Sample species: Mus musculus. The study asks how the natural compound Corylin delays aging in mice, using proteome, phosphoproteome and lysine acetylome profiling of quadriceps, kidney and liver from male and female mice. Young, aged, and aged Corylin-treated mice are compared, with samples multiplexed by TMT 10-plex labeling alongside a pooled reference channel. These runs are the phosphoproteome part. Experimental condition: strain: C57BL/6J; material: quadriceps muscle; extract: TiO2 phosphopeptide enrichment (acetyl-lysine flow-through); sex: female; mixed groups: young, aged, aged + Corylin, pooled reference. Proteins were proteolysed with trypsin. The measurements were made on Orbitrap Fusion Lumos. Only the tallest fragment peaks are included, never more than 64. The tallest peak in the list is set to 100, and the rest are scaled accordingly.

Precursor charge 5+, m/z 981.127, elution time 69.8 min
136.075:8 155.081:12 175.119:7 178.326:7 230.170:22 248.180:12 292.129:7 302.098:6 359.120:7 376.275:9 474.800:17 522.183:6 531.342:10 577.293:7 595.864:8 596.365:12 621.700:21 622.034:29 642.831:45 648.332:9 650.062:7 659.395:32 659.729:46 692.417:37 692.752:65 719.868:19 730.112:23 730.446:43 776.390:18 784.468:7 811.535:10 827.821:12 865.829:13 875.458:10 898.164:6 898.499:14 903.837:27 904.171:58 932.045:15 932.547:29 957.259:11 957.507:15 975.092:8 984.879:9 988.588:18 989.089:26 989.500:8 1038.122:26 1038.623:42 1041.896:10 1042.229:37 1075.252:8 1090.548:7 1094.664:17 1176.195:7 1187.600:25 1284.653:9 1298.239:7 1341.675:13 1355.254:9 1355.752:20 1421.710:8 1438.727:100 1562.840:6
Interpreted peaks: 175.119 y1; 577.293 y5; 648.332 y6; 776.390 y7; 875.458 y8; 989.500 y9; 1090.548 y10; 1187.600 y11; 1284.653 y12; 642.831 y12^2; 1341.675 y13; 1438.727 y14; 719.868 y14^2; 811.535 b5; 474.800 b6^2; 531.342 b7^2; 595.864 b8^2; 932.045 b12^2; 621.700 b12^3; 988.588 b13^2; 659.395 b13^3; 1038.122 b14^2; 692.417 b14^3; 1094.664 b15^2; 730.112 b15^3; 1176.195 b16^2; 784.468 b16^3; 1355.254 b19^2; 903.837 b19^3; 1041.896 b23^3; 1421.710 y14-NH3; 155.081 internal PG; 292.129 internal YQ; 302.098 internal EGD; 359.120 internal QDD; 522.183 internal YQDD; 136.075 immonium Y; 230.170 whole tag; 622.034 b12^3+i; 659.729 b13^3+i; 692.752 b14^3+i; 730.446 b15^3+i; 904.171 b19^3+i; 932.547 b12^2+i; 989.089 b13^2+i; 1038.623 b14^2+i; 1355.752 b19^2+i
Assignment: (tmt)-RLQAIHLEGEK(tmt)EIVIYQDDLEGDVQIPGPPTNVQASEVSR, 0.99
Bonds covered: 22 of 39
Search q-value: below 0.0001
Protein match: Myomesin 2 (Myom2, Q14BI5)
Position in protein: 485-524
Precursor neutral mass: 4900.599 Da
Residues whose order the peaks leave open: R1-I5, G9-E12, Q17-D19, L20-D23, V24-I26, S36-S39